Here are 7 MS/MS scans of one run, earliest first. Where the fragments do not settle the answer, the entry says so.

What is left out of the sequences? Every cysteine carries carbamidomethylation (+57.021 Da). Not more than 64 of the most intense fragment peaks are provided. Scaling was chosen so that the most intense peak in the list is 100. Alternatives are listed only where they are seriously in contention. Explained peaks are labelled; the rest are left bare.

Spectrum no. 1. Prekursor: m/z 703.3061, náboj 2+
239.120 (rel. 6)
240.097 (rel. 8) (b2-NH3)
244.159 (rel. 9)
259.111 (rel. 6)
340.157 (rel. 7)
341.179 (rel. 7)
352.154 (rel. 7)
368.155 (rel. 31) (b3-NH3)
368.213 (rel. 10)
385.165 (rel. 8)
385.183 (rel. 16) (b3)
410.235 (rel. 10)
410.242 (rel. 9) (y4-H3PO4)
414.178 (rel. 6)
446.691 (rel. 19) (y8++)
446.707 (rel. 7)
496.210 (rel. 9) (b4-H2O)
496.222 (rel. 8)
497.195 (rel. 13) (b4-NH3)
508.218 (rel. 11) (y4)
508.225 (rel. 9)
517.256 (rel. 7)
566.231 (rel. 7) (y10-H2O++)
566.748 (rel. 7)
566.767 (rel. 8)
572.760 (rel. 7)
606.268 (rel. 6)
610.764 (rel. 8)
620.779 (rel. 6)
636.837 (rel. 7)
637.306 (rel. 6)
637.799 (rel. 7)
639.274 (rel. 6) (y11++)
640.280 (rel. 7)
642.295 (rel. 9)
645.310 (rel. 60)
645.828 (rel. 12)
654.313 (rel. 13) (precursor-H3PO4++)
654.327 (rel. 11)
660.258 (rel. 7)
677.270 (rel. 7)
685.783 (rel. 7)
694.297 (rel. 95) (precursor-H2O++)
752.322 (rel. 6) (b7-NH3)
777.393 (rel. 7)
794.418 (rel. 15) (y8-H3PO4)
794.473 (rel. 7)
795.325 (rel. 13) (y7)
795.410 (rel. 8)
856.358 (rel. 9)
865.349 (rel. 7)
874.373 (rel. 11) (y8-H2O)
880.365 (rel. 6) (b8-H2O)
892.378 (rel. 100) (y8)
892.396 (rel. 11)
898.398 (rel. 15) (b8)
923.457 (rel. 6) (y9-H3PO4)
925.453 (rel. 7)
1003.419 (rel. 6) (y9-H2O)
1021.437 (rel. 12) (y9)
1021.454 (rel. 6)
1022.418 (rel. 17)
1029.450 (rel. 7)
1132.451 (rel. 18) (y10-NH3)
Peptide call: QQQEPTGEPS[Phospho]PK
Confidence in the match: good

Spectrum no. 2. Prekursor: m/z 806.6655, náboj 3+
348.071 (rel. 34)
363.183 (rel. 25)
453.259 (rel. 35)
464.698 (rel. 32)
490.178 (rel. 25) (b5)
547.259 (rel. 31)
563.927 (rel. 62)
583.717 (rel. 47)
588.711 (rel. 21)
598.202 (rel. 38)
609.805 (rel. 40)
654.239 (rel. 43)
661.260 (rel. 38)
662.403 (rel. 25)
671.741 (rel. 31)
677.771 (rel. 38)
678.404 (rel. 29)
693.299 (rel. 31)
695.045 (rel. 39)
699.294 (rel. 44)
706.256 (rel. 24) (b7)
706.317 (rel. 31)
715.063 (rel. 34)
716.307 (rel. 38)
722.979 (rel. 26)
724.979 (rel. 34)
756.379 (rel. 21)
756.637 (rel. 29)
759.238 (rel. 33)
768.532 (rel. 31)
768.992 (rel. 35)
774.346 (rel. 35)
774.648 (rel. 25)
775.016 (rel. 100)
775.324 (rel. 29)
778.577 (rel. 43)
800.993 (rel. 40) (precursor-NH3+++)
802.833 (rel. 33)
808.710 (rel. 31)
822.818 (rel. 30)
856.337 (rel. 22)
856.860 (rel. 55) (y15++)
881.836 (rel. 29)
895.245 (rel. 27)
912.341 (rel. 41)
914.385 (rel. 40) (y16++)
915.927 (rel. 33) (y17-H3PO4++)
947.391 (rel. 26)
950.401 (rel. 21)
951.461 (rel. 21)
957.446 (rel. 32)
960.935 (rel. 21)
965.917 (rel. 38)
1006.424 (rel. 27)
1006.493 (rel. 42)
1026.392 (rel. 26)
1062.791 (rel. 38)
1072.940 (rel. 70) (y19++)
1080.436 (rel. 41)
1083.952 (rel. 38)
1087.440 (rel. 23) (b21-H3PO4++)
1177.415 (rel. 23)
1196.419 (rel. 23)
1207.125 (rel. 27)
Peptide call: GSETDTDSEIHESAS[Phospho]DKDSLSK
Confidence in the match: speculative
Alternative assignments: GSETDTDSEIHESASDKDS[Phospho]LSK (speculative); GSETDTDSEIHES[Phospho]ASDKDSLSK (speculative); GSETDTDSEIHESASDKDSLS[Phospho]K (speculative)
The peaks do not settle the modification site.

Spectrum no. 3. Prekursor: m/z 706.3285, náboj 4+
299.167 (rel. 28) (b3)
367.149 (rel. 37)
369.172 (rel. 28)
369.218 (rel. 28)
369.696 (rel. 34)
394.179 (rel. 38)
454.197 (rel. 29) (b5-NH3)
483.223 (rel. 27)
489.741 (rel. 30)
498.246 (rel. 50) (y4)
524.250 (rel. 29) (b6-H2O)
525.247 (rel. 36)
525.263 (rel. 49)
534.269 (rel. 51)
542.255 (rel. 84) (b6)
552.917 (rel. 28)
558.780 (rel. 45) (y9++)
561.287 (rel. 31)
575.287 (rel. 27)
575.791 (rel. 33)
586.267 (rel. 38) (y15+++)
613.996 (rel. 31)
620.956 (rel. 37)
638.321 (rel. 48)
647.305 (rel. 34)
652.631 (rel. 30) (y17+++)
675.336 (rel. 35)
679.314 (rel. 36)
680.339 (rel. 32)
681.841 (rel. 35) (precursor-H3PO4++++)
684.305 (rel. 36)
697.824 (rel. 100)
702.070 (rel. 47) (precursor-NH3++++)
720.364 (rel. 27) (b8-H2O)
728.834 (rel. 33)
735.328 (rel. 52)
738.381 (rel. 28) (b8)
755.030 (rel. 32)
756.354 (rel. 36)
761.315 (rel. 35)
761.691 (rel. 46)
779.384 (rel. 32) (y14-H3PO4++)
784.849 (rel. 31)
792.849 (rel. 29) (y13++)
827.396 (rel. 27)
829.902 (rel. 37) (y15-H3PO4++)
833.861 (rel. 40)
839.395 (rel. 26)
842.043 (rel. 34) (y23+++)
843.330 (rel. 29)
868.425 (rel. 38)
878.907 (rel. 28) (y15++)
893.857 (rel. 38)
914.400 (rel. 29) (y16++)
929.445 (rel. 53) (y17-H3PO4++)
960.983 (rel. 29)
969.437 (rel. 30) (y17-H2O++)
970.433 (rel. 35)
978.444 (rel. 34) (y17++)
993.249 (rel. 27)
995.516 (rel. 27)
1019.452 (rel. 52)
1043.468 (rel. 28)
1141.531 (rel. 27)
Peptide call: QVAGDAPVEQATAETAS[Phospho]PVHREEHGR
Confidence in the match: fair
Alternative assignments: QVAGDAPVEQATAET[Phospho]ASPVHREEHGR (speculative)
The peaks do not settle the modification site.

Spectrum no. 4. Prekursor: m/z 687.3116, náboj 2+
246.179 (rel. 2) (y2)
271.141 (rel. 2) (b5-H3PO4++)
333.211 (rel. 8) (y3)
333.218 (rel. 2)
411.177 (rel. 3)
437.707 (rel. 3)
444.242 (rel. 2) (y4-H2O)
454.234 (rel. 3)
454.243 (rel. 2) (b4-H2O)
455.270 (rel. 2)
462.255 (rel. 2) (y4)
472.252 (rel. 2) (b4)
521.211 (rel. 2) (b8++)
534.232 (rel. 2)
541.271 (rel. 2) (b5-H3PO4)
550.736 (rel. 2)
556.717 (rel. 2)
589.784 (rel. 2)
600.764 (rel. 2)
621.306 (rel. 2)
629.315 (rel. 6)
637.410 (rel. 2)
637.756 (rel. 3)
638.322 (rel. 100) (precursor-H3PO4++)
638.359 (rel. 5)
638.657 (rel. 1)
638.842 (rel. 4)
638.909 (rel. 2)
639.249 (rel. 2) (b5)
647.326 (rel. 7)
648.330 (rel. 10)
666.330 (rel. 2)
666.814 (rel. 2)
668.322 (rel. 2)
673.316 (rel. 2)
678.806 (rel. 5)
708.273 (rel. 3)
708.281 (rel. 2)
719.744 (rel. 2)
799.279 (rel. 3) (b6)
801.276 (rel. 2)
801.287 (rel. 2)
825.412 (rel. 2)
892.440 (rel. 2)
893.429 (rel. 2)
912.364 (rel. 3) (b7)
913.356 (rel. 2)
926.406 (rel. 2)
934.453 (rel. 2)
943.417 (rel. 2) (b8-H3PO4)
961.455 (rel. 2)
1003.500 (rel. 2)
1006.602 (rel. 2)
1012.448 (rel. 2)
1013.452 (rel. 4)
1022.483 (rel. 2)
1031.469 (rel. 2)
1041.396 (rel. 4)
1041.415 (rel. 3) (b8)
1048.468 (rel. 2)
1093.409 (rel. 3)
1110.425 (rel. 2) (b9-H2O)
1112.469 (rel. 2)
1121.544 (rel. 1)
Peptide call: RLDSS[Phospho]CLESVK
Confidence in the match: good
Alternative assignments: RLDS[Phospho]SCLESVK (speculative)
The peaks do not settle the modification site.

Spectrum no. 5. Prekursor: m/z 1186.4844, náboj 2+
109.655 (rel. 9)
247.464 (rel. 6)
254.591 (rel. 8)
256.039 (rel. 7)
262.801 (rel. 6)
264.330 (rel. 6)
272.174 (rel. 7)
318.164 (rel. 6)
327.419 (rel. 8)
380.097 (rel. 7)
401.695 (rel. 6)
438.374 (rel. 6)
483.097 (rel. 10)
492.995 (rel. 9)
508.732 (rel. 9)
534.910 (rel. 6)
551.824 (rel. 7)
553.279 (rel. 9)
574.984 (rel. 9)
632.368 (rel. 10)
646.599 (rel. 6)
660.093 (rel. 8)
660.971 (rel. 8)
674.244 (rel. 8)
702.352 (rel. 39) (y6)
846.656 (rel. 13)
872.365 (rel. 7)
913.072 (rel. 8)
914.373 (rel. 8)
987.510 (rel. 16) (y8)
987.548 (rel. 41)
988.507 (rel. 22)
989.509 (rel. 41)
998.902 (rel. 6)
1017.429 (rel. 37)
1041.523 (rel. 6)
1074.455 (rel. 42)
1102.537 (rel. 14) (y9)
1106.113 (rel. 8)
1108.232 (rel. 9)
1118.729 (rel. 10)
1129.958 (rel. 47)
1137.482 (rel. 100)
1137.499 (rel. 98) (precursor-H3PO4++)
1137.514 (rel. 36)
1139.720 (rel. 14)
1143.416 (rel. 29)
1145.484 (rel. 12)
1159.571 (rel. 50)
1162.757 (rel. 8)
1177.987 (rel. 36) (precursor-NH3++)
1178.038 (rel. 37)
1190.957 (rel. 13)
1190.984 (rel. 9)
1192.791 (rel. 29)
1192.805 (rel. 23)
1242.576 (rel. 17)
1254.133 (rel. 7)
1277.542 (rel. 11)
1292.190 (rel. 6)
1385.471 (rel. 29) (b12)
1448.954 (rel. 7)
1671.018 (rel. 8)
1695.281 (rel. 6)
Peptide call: DT[Phospho]DVEEGSEVEDERPAWNSK
Confidence in the match: tentative
Alternative assignments: DTDVEEGS[Phospho]EVEDERPAWNSK (speculative)
The peaks do not settle the modification site.

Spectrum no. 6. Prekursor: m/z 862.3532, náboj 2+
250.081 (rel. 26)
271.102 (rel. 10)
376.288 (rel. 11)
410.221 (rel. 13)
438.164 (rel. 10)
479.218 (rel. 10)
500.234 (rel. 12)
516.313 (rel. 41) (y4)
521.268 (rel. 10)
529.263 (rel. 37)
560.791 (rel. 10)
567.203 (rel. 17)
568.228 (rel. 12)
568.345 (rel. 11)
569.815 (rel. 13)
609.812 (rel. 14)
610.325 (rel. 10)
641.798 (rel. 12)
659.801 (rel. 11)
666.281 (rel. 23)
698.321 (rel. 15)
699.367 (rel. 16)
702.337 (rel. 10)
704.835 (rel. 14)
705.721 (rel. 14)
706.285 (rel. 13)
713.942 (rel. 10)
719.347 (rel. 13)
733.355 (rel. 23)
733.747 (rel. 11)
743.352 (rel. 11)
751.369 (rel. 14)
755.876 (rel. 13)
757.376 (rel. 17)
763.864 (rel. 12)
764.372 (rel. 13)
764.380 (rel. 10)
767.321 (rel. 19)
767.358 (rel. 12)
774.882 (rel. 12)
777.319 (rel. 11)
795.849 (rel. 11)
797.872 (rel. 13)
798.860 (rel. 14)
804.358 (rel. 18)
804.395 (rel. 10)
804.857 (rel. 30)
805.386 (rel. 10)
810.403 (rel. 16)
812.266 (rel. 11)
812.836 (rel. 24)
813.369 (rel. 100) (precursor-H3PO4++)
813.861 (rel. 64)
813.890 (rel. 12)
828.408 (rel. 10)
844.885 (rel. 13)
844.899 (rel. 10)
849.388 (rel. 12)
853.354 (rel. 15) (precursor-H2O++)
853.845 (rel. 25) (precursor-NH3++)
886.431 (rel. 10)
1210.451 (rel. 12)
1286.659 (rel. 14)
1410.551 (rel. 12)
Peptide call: RTTS[Phospho]PSS[Phospho]DTDLLDR
Confidence in the match: speculative
Alternative assignments: RTTS[Phospho]PS[Phospho]SDTDLLDR (speculative); RTTS[Phospho]PSSDT[Phospho]DLLDR (speculative); RTTSPSS[Phospho]DT[Phospho]DLLDR (speculative)
The peaks do not settle the modification site.
Probable second peptide in the scan: AAVEGTVEAGATVESTAC (2+, m/z 861.90): y4 438.164, b6 529.263, y6 666.281, b8 757.376, y7 767.321, b9 828.408

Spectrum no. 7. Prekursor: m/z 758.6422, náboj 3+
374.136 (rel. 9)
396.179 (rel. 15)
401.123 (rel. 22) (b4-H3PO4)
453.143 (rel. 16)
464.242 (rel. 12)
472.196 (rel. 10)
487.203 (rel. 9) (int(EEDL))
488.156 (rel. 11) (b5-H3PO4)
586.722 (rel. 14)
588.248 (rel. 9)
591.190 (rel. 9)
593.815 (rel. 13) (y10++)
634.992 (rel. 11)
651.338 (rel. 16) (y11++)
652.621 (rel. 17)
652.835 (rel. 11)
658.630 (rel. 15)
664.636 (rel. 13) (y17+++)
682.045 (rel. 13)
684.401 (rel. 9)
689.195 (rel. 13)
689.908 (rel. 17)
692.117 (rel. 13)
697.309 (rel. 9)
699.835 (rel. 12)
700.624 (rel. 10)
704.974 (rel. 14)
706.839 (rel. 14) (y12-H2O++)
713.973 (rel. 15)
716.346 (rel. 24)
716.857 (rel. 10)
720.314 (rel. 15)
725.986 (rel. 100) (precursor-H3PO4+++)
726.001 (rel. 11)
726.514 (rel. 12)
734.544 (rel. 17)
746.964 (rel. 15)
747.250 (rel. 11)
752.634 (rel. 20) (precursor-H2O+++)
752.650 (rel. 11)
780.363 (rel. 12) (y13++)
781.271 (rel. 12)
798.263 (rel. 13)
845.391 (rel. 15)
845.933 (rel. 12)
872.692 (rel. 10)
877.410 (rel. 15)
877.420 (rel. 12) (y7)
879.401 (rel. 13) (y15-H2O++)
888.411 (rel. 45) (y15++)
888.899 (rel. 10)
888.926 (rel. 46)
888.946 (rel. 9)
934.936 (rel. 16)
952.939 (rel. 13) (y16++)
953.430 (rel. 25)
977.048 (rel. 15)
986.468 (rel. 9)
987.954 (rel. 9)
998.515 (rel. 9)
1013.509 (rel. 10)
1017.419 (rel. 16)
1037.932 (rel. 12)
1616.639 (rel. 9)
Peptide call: S[Phospho]DSESEEEDLPVGEEVCKR
Confidence in the match: fair
Alternative assignments: SDS[Phospho]ESEEEDLPVGEEVCKR (speculative)
The peaks do not settle the modification site.

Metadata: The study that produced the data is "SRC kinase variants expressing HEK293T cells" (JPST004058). Material from Homo sapiens was analysed. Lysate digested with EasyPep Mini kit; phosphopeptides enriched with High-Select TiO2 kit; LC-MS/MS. Sample conditions: strain: HEK293T; material: cell lysate; extract: TiO2 phosphopeptide enrichment; genotype: GFP only (control). Proteolysis: trypsin.